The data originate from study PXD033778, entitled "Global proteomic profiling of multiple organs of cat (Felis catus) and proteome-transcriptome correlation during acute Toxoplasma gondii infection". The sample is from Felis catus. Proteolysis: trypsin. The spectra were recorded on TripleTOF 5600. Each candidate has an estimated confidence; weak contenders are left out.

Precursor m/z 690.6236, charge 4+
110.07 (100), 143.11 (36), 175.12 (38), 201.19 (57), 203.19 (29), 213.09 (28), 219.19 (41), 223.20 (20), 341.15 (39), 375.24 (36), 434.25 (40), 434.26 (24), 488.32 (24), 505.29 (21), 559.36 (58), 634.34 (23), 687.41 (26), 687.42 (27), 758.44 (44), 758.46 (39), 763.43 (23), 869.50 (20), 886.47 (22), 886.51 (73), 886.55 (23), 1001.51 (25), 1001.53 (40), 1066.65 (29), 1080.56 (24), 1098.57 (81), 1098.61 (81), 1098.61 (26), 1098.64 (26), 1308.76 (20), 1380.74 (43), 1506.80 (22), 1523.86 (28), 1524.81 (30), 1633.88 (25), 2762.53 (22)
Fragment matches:
immonium H	110.07
y(10)	1098.61
y(8)	886.51
y(5)	559.36
y(9)	1001.53
b(1)	434.25
internal PDQ	341.15
y(7)	758.46
y(1)	175.12
y(3)	375.24
b(8)	1524.81
b(4)	1066.65
y(6)	687.42
y(10)-H2O	1080.56
y(4)	488.32
b(3)	634.34
b(8)-H2O	1506.80
b(2)	505.29
y(8)-NH3	869.50
b(6)	1308.76
Sequence: (+304.21)-EAEK(+304.21)LESEHPDQAQAILSR (prob. 99%)
Mods: an iTRAQ 8-plex tag on the N-terminus and an iTRAQ 8-plex tag on K4 | Calculated mass: 2758.4711 Da | Error: -2.1 ppm | Bonds covered: 15 of 18 | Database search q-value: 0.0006 | From protein: Spectrin beta chain (SPTBN1, A0ABI7VQT8) | Residues: 1018-1036 | Protein's organism: Felis catus | Precursor neutral mass: 2758.465 Da | Order taken from the database: L5-E6, S7-E8, L17-S18